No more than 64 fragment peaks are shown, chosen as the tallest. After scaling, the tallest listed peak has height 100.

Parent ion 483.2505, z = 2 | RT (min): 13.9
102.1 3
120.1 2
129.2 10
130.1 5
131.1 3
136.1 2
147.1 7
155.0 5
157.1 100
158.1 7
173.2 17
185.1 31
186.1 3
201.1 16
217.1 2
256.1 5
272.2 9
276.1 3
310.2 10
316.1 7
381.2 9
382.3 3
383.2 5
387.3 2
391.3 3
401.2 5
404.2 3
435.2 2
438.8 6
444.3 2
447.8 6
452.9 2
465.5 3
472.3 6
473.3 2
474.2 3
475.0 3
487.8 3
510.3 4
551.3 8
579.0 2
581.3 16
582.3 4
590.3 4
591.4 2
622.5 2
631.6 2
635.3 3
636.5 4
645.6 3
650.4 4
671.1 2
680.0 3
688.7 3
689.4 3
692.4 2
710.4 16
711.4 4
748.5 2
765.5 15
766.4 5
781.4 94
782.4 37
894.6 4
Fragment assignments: 147.1 [y1]; 310.2 [y2]; 381.2 [y3]; 510.3 [y4]; 581.3 [y5]; 710.4 [y6]; 781.4 [y7]; 894.6 [y8]; 185.1 [b2]; 256.1 [b3]; 129.2 [y1-H2O]; 692.4 [y6-H2O]; 157.1 [a2]; 136.1 [immonium Y]; 382.3 [y3 iso1]; 582.3 [y5 iso1]; 711.4 [y6 iso1]; 782.4 [y7 iso1]
Possible peptides:
1. AIAEAEAYK (0.99)
PTMs: none
Chemical formula: C43H68N10O15
Explained intensity: 64%
Bond coverage: 8 of 8
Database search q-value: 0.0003
Organism: Ruminiclostridium cellulolyticum
Measured neutral mass: 964.486 Da
Order not fixed by the main ion series: none

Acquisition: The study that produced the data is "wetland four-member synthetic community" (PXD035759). Experimental condition: organism: Ruminiclostridium cellulolyticum + Desulfovibrio vulgaris + Methanospirillum hungatei + Methanosaeta concilii; strain: H10 + Hildenborough + JF-1 + GP6; material: cells (quad-culture cell pellet); medium: modified VM medium with 10 g/L cellulose. Digest: trypsin. Tandem mass spectra were obtained on LTQ Orbitrap Elite by means of HCD fragmentation. The fragment scans are low resolution (about ±0.5 m/z).